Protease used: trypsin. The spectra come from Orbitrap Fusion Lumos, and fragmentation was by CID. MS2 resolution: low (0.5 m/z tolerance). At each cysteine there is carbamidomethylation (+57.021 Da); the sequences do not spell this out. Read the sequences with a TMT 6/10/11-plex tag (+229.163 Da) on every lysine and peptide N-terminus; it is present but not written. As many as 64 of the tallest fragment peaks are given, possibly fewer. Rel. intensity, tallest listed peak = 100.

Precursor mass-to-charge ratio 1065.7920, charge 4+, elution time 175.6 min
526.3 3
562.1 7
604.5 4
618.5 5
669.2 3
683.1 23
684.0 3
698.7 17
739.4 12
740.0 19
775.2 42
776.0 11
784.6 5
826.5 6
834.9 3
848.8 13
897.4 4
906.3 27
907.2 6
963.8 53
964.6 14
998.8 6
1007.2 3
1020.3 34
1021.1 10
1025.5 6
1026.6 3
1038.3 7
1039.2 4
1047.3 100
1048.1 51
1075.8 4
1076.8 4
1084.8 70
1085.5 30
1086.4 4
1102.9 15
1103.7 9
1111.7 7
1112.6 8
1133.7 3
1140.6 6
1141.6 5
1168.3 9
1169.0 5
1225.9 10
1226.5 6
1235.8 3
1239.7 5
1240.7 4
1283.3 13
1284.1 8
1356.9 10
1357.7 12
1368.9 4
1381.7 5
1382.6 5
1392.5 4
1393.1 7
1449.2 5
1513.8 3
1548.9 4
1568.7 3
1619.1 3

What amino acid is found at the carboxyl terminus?
That is arginine (R).

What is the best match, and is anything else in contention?
YKEENIELAFDDLEPPTDDSVAAVDQASHQSLVR, near certain

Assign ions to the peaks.
- 618.5: b6++
- 683.1: b7++
- 698.7: y20+++
- 739.4: y6+
- 775.2: b9++
- 784.6: y15++
- 826.5: y7+
- 848.8: b10++
- 897.4: y8+
- 906.3: b11++
- 963.8: b12++
- 998.8: y19++
- 1020.3: b13++
- 1025.5: y9+
- 1026.6: y9+ 13C
- 1047.3: y20++
- 1084.8: b14++ or y30+++
- 1102.9: y21-H2O++ or y21-NH3++
- 1111.7: y21++
- 1140.6: y10+
- 1141.6: y10+ 13C
- 1168.3: y22++
- 1225.9: y23++
- 1235.8: b6+
- 1239.7: y11+
- 1240.7: y11+ 13C
- 1283.3: y24++
- 1356.9: y25++
- 1381.7: y13+
- 1382.6: y13+ 13C
- 1548.9: b9+